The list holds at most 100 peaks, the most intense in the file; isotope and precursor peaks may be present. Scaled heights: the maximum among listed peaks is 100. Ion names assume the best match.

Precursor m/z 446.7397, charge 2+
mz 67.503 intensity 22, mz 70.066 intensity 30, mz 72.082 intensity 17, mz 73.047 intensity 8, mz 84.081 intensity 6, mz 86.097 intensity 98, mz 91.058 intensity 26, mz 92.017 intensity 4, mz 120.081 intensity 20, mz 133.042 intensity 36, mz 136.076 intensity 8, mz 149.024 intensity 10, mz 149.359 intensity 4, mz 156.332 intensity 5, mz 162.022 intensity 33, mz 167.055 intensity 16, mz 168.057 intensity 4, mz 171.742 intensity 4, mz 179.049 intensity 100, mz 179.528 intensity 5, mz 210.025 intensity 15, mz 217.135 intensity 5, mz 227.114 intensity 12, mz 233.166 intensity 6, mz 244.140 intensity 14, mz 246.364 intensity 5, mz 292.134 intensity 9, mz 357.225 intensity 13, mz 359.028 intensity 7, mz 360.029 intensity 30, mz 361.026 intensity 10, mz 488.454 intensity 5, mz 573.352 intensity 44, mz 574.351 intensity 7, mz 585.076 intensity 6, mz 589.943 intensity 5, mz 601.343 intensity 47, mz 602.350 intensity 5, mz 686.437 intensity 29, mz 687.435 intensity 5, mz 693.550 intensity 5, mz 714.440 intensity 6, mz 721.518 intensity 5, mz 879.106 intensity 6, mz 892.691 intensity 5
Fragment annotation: 70.07 Imm-P, 86.10 Imm-L/I, 120.08 Imm-F, 133.04 Imm-C(cam), 179.05 y1, 227.11 b2-NH3, 244.14 b2, 292.13 y2, 357.23 b3, 573.35 a5, 574.35 a5 isotope, 601.34 b5, 602.35 b5 isotope, 686.44 a6, 687.44 a6 isotope, 714.44 b6
Interpretation: SRLPFIC(+57.02)
Confidence in the match: 90%
PTMs: carbamidomethylation on C7
Elemental formula: C40H65N11O10S
Calculated monoisotopic mass: 891.4637 Da
Explained intensity: 62%
Backbone bonds with an ion: 4 of 6
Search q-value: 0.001
Measured neutral mass: 891.465 Da
Termini: one end was not made by the enzyme

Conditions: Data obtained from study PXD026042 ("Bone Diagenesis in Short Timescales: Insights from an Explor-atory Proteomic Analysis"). Sampled organism(s): Rattus rattus. Conditions of this sample: material: limb bone; extract: acid-insoluble guanidine hydrochloride extract. Protein digestion was performed with trypsin. Tandem mass spectra were obtained on Q Exactive HF.